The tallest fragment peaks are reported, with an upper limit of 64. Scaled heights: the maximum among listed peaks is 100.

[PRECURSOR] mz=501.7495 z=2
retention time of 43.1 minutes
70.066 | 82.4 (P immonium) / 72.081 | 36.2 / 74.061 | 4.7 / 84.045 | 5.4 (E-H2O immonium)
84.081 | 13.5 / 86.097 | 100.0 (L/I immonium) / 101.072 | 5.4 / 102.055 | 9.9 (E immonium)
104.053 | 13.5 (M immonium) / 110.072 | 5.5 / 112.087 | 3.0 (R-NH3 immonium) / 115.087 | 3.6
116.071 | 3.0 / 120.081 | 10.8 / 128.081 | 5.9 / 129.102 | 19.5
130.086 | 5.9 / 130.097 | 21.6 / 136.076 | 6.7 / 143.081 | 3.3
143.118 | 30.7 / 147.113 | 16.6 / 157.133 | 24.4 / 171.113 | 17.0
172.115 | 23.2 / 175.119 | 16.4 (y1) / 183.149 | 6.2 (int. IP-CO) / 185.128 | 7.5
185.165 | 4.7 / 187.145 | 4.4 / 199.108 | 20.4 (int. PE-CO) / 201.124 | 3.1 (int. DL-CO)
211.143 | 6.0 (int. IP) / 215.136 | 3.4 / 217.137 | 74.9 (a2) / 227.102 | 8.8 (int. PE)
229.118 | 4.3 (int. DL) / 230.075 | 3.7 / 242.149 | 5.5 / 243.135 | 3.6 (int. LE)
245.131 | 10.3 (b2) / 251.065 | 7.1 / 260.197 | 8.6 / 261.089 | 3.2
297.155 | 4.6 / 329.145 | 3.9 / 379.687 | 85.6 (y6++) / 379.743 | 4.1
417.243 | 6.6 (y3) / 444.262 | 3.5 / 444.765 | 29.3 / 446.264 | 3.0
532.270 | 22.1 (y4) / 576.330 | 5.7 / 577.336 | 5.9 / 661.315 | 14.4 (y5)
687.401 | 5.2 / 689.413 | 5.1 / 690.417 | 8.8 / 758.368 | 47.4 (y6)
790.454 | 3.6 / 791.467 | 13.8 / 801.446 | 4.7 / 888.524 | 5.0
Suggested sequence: MIPEDLER, confident
Mods: none
Calculated monoisotopic mass: 1001.4852 Da
Precursor error: -0.7 ppm
Share of listed intensity explained: 57%
Bond coverage: 5 of 7
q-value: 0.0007
Source protein: Cysteine sulfinic acid decarboxylase (CSAD, A0AAA9T8U5)
Location: 239-246
Taxon: Bos taurus
Neutral mass: 1001.484 Da
Order not shown by the fragments: M1-I2, L6-E7

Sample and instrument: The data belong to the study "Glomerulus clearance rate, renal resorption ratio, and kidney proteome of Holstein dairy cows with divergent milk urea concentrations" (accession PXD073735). The analysed material came from Bos taurus. Experimental condition: strain: German Holstein; material: kidney cortex and medulla; medium: total mixed ration, 15% crude protein. The protease here was trypsin. Instrument: Q Exactive HF.